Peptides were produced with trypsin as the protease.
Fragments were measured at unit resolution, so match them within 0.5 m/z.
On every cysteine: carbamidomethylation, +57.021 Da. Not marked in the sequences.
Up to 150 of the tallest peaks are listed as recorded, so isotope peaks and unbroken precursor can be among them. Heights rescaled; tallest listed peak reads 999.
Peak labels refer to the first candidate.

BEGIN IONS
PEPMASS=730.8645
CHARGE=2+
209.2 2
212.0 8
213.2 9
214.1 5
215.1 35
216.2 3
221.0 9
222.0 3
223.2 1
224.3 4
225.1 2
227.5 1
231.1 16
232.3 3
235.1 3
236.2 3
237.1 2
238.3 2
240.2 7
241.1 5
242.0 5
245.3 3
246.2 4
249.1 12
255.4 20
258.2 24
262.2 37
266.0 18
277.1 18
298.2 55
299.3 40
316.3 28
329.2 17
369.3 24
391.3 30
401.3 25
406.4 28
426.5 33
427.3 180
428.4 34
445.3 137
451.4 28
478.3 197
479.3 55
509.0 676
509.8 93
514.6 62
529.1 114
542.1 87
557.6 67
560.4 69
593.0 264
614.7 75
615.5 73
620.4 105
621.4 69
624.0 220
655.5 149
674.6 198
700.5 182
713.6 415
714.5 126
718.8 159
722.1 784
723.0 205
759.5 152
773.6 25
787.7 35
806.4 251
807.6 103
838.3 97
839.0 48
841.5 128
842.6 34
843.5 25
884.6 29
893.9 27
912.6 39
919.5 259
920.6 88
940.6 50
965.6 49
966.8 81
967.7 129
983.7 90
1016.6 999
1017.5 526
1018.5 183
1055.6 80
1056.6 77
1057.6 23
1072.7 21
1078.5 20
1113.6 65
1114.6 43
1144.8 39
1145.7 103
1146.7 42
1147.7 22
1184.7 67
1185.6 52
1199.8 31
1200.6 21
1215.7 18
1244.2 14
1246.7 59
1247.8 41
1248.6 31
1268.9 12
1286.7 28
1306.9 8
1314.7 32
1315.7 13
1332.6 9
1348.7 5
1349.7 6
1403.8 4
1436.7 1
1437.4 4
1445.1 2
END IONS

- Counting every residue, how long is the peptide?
  A total of 13 residues.

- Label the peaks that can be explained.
  precursor-H2O(2+) 722.1; y11(2+) 593.0; y8 919.5; y7 806.4; y12(2+) 674.6; b6 655.5; b8 841.5; y9(2+) 529.1; y5 620.4; y7 iso1 807.6; y8 iso1 920.6; b10 1055.6; y11 1184.7; y10 1113.6; y11 iso1 1185.6; b9 940.6; y10 iso1 1114.6; a9 912.6; b8 iso1 842.6; b12 1314.7; a12 1286.7; b12 iso1 1315.7

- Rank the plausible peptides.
  IYAGHLADVDCVK
Match confidence: confident

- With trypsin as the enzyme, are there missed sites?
  None.

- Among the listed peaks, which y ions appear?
  y5, y7, y8, y9, y10, y11 and y12.